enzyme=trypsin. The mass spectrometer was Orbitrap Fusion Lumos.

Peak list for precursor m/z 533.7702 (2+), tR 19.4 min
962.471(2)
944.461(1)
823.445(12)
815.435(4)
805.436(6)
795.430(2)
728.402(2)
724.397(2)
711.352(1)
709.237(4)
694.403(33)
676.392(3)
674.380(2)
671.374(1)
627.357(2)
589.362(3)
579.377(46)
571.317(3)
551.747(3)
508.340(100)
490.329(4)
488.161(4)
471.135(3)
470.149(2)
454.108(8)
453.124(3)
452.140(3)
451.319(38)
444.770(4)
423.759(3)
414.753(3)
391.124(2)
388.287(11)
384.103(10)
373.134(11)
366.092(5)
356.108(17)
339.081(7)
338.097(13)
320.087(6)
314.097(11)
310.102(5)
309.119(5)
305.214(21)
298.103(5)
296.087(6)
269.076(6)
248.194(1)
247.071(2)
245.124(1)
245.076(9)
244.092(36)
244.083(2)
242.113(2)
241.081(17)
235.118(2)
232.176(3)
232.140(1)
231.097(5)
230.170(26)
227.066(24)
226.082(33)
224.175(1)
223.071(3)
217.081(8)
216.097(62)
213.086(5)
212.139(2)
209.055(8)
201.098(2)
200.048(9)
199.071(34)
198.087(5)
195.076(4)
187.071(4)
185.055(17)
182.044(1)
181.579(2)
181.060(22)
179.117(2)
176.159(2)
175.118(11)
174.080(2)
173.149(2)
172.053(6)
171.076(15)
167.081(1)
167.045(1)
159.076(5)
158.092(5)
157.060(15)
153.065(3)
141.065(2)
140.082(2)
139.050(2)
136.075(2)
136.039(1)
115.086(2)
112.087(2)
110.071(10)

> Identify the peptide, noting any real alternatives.
NEEDAGK[TMTpro] 0.98

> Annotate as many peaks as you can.
| m/z | ion |
|---|---|
| 451.319 | y1+ |
| 508.340 | y2+ |
| 579.377 | y3+ |
| 694.403 | y4+ |
| 823.445 | y5+ |
| 244.092 | b2+ |
| 373.134 | b3+ |
| 488.161 | b4+ |
| 490.329 | y2-H2O+ |
| 676.392 | y4-H2O+ |
| 805.436 | y5-H2O+ |
| 226.082 | b2-H2O+ |
| 227.066 | b2-NH3+ |
| 356.108 | b3-NH3+ |
| 470.149 | b4-H2O+ |
| 471.135 | b4-NH3+ |
| 216.097 | a2+ |
| 159.076 | internal-DA-CO |
| 187.071 | internal-DA |
| 217.081 | internal-ED-CO |
| 245.076 | internal-ED |
| 305.214 | tag ion |

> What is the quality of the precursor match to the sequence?
The expected m/z is 533.7704, making the error -0.4 ppm.

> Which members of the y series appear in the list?
y1, y2, y3, y4 and y5.

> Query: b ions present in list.
b2, b3 and b4.